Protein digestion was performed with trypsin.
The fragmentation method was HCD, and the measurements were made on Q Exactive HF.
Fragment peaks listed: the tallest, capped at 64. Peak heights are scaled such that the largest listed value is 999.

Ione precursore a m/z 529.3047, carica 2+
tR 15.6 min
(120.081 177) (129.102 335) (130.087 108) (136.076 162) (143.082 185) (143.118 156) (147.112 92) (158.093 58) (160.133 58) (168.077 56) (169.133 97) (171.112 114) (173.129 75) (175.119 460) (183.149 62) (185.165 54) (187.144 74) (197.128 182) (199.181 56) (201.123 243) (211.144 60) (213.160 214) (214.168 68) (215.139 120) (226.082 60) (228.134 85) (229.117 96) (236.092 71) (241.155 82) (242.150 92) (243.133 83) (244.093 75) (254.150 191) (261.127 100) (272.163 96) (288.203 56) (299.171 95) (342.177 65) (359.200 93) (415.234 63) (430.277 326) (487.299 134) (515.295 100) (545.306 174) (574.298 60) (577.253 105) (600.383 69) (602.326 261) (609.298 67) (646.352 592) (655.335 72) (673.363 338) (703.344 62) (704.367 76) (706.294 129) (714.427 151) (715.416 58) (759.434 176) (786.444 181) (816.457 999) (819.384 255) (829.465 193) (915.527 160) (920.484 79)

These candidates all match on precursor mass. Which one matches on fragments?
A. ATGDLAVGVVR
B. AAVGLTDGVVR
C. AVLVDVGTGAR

B; AAVGLTDGVVR. How many b and y ions match? 3 for A, 10 for B and 2 for C.

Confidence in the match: very high
Fragment matches: y1 at 175.119, y4 at 430.277, y5 at 545.306, y6 at 646.352, y7 at 759.434, y8 at 816.457, y9 at 915.527, b2 at 143.082, b3 at 242.150, b4 at 299.171, y1-NH3 at 158.093, int. AVG at 228.134